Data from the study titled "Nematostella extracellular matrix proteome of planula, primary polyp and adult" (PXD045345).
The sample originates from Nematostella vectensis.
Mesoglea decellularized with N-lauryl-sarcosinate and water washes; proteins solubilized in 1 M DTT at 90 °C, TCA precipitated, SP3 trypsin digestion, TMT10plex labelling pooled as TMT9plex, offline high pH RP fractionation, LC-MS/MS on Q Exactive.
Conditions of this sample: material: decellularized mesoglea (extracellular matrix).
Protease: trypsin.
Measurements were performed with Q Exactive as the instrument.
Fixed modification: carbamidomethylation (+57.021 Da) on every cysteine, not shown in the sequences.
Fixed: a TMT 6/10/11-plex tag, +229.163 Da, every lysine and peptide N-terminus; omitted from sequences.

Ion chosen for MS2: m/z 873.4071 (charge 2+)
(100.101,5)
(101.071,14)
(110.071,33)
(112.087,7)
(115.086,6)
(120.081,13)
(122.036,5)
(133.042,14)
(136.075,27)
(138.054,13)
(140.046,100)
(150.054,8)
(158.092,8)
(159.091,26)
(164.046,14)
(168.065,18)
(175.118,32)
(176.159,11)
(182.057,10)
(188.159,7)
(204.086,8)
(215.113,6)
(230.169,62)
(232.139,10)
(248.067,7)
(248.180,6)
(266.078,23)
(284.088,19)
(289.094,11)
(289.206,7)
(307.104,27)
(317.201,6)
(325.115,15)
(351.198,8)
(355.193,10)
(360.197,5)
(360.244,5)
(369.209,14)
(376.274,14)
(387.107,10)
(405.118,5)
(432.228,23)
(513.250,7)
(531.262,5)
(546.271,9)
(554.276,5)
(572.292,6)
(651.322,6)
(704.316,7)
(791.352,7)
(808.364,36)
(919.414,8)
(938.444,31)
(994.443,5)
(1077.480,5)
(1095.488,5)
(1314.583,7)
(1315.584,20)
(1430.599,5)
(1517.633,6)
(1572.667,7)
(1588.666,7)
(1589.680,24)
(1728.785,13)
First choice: SDNFDWTYQQGR [very high]
Modified residues: only the fixed ones
Molecular formula: C74[13C]4H109N20[15N]O25
Calculated mass: 1744.8008 Da
Precursor mass error: -0.7 ppm
Matched intensity: 39%
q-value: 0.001
Source protein: Uncharacterized protein (NEMVEDRAFT_v1g198667, A7RL30)
Species: Nematostella vectensis
Precursor neutral mass: 1744.800 Da
Fragment assignments: intact tag 230.169, b5 808.364, y1 175.118, y7 938.444, Imm-Y 136.075, Imm-W 159.091, b2 432.228, Imm-Q 101.071, Imm-F 120.081, y2 232.139, b3 546.271, y1-NH3 158.092, y10 1314.583, Imm-R-NH3 112.087, a1 289.206, y5 651.322, y2-NH3 215.113, b1 317.201, b7-H2O 1077.480, b7 1095.488, y3 360.197, b6 994.443